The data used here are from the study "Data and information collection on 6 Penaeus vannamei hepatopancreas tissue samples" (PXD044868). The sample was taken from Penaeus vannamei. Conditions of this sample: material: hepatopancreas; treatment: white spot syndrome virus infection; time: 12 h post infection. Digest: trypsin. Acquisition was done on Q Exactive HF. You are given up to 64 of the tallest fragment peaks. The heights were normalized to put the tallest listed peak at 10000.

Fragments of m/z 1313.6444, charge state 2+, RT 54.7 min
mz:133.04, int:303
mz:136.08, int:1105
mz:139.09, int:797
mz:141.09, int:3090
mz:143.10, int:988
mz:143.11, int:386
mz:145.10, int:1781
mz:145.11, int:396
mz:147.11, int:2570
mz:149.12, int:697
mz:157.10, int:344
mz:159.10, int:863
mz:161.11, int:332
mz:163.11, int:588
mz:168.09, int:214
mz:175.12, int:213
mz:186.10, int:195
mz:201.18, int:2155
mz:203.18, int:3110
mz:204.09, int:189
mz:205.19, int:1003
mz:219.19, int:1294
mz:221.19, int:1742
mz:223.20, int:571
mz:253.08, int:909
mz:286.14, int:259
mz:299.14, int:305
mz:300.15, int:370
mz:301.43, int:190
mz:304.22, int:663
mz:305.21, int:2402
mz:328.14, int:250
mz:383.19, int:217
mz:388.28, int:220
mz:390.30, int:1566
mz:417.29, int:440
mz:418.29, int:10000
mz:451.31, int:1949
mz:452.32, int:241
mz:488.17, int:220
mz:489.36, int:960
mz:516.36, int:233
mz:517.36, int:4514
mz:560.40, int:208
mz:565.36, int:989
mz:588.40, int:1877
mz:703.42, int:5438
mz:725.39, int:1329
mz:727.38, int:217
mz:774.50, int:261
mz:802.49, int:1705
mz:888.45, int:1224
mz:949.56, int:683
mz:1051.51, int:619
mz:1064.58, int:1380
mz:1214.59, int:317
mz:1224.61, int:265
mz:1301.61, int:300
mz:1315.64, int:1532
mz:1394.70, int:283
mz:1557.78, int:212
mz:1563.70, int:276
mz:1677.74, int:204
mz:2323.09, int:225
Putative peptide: [iTRAQ8plex]-LVADVFDC[Carbamidomethyl]TSYYYC[Carbamidomethyl]NK[iTRAQ8plex]
Reliability: 0.99
Mods: an iTRAQ 8-plex tag on the N-terminus, carbamidomethylation on C8, carbamidomethylation on C14 and an iTRAQ 8-plex tag on K16
Chemical formula: C104[13C]14H176N26[15N]2O35S2
Theoretical neutral mass: 2625.2705 Da
Error: +1.4 ppm
Intensity explained: 53%
Bonds covered: 15 of 15
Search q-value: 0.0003
Protein's organism: Penaeus vannamei
Observed mass: 2625.274 Da
Residues whose order the peaks leave open: none
Interpreted peaks: 133.04 [Imm-C(cam)] | 136.08 [Imm-Y] | 286.14 [internal-VAD] | 390.30 [a1] | 418.29 [b1] | 451.31 [y1] | 489.36 [a2] | 517.36 [b2] | 560.40 [a3] | 565.36 [y2] | 588.40 [b3] | 703.42 [b4] | 725.39 [y3] | 774.50 [a5] | 802.49 [b5] | 888.45 [y4] | 949.56 [b6] | 1051.51 [y5] | 1064.58 [b7] | 1214.59 [y6] | 1224.61 [b8] | 1301.61 [y7]